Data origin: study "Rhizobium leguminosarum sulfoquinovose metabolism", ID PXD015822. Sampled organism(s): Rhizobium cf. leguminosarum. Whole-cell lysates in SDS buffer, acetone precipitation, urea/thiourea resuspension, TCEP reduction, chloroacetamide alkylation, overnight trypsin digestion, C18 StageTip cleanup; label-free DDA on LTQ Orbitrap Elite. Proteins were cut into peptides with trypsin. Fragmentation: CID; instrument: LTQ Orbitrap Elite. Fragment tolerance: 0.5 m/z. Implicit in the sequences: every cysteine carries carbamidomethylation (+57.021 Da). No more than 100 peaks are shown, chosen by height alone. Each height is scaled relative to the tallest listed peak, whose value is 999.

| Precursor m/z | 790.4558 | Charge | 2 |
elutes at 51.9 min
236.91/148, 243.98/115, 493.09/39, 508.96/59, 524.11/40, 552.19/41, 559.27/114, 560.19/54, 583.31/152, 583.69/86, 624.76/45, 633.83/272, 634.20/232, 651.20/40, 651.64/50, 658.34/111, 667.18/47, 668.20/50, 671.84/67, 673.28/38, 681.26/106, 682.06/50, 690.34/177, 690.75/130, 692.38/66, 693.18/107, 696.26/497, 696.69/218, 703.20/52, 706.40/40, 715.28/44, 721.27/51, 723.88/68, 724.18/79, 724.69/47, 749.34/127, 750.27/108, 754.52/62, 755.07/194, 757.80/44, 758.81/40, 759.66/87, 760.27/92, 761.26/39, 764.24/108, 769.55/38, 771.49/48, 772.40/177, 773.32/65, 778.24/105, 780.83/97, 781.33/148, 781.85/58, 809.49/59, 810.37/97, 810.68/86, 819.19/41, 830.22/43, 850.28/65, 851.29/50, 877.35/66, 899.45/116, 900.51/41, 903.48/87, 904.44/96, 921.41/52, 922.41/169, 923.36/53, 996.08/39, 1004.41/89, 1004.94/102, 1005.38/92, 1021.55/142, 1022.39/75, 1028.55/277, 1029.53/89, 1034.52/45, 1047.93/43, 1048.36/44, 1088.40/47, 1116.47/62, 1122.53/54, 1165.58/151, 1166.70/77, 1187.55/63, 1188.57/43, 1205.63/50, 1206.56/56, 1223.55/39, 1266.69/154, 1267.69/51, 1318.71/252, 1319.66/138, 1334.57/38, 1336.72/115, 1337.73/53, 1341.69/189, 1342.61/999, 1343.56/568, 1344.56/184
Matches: {"SLITHEQIVTTLPK": 0.99}
Modifications: none; Chemical formula: C71H122N18O22; Calculated mass: 1578.8981 Da; Precursor mass error: -0.7 ppm; Share of listed intensity explained: 33%; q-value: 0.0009; Measured neutral mass: 1578.897 Da; Order not shown by the fragments: S1-L2, P13-K14
Ions assigned:
243.98 → y2
552.19 → b5
559.27 → y5
560.19 → y5 isotope
583.31 → y10^2
633.83 → y11^2
658.34 → y6
681.26 → b6
690.34 → y12^2
754.52 → y7-NH3
771.49 → y7
809.49 → b7
899.45 → y8
900.51 → y8 isotope
904.44 → b8-H2O
922.41 → b8
923.36 → b8 isotope
1004.41 → b9-NH3
1021.55 → b9
1022.39 → b9 isotope
1028.55 → y9
1029.53 → y9 isotope
1122.53 → b10
1165.58 → y10
1166.70 → y10 isotope
1205.63 → b11-H2O
1206.56 → b11-NH3
1223.55 → b11
1266.69 → y11
1267.69 → y11 isotope
1318.71 → b12-H2O
1336.72 → b12
1337.73 → b12 isotope